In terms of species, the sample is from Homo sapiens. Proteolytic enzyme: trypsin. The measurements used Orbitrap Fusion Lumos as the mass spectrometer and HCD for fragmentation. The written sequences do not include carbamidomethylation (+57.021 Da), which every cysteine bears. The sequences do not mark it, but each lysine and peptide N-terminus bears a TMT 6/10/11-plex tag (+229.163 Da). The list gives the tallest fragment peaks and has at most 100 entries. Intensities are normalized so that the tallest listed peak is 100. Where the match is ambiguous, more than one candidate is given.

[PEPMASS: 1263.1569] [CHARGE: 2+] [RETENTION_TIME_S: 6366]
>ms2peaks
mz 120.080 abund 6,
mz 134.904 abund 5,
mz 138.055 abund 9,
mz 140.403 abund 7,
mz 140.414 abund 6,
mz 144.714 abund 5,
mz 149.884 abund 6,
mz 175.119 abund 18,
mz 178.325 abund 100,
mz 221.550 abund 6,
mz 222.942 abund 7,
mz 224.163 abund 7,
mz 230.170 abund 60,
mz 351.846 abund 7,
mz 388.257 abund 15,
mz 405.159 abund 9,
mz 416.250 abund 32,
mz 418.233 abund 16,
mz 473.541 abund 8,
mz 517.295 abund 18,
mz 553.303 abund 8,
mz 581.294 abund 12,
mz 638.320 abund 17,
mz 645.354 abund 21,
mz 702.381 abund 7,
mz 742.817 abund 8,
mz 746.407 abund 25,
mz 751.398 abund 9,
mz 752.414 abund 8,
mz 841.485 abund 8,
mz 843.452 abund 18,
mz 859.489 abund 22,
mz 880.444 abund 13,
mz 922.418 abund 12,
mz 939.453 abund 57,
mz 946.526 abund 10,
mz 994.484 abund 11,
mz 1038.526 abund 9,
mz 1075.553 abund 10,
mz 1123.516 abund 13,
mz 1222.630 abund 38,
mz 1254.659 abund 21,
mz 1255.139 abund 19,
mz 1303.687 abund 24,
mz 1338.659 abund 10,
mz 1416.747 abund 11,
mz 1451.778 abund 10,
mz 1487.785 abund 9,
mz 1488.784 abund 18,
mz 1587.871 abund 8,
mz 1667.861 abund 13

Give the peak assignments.
175.119 is y1 | 939.453 is y7 | 1038.526 is y8 | 1222.630 is y10 | 416.250 is b1 | 517.295 is b2 | 645.354 is b3 | 746.407 is b4 | 859.489 is b5 | 946.526 is b6 | 1075.553 is b7 | 1303.687 is b9 | 1416.747 is b10 | 1487.785 is b11 | 922.418 is y7-NH3 | 841.485 is b5-H2O | 388.257 is a1 | 1254.659 is parent-NH3++ | 405.159 is int(PFC) | 120.080 is imm(F) | 230.170 is cleaved tag

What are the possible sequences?
WTQTLSELDLAVPFCVNFR
Certainty: very high
Another precursor seems to contribute: GMYGIENEVFLSLPCILNAR (2+, m/z 1263.16): 418.233 is b2 | 581.294 is b3 | 638.320 is b4 | 751.398 is b5 | 843.452 is y7 | 880.444 is b6 | 994.484 is b7